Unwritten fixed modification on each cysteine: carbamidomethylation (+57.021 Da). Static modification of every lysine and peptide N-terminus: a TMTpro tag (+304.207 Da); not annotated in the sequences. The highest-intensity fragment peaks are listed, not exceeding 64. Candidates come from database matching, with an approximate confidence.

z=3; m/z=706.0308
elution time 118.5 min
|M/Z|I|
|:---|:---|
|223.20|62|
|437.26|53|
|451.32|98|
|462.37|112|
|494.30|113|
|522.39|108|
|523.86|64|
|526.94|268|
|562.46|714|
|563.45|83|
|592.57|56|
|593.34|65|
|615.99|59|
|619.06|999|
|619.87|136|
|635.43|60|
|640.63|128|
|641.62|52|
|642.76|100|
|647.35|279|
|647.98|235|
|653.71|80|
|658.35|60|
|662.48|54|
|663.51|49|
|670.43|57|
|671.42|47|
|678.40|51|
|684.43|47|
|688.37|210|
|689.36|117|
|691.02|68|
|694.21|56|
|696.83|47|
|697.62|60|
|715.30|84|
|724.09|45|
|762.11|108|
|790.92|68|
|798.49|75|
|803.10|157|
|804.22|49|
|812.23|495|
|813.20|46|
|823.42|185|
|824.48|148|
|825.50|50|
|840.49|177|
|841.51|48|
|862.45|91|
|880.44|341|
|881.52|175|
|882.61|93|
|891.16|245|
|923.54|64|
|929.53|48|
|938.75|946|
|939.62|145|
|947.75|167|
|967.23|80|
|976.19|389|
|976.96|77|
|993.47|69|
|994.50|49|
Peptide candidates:
- SADFVVEAIGDDVGTLGF (0.90)
Modified residues: only the fixed ones; Monoisotopic mass: 2115.0697 Da; Precursor error: +0.4 ppm; Share of listed intensity explained: 64%; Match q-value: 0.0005; Protein match: Filamin-A (FLNA, P21333); Taxon: Homo sapiens; Termini: one end was not made by the enzyme
Labelled peaks: y2+ 223.20 | y4+ 437.26 | y5+ 494.30 | b7++ 526.94 | b8++ 562.46 | y6+ 593.34 | b9++ 619.06 | b10++ 647.35 | b13-H2O++ 803.10 | b13++ 812.23 | y8+ 823.42 | b14++ 840.49 | y9+ 880.44 | y9+ iso1 881.52 | b15++ 891.16 | b6+ 923.54 | b16-H2O++ 938.75 | b16++ 947.75 | b17-H2O++ 967.23 | b17++ 976.19 | y10+ 993.47 | y10+ iso1 994.50

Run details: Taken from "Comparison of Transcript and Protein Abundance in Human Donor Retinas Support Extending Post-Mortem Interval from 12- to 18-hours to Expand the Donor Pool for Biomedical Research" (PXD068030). The biological source of the sample is Homo sapiens. Sample conditions: material: retina (macular punch inferior to fovea); mixed in multiplex: post-mortem interval 12 h and 18 h, 7 donors; fraction: high pH fraction 22% acetonitrile. The proteins were cleaved with trypsin. The spectra come from Orbitrap Eclipse, and fragmentation was by CID. Fragment masses are of low resolution, good to about 0.5 m/z.